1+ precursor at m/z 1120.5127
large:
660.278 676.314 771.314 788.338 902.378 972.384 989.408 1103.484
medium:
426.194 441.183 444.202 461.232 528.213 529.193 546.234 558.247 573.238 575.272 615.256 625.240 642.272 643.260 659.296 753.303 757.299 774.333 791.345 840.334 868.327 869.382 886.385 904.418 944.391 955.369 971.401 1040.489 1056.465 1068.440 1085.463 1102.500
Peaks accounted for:
461.23  y4
575.27  y5 +N
676.31  y6 +T
791.35  y7 +D
904.42  y8 +I
546.23  b5
660.28  b6 +N
788.34  b7 +Q
902.38  b8 +N
989.41  b9 +S
558.25  y5-NH3
659.30  y6-NH3
642.27  b6-H2O
771.31  b7-NH3
971.40  b9-H2O
972.38  b9-NH3
1102.50  precursor-H2O
1103.48  precursor-NH3
444.20  int. IDTN
ID: SEIDTNQNSL
Posterior probability: 99%
Alternative assignments: n/a
Mods: none
Error: +0.9 ppm
Intensity explained: 67%
Bonds covered: 8 of 9
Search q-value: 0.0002
Source protein: Disabled homolog 2 (DAB2, P98082)
Residues: 241-250
Observed mass: 1119.505 Da

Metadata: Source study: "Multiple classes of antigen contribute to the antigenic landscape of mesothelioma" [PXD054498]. Species: Homo sapiens. The samples were not digested with a protease. MS used: Bruker Daltonics timsTOF series.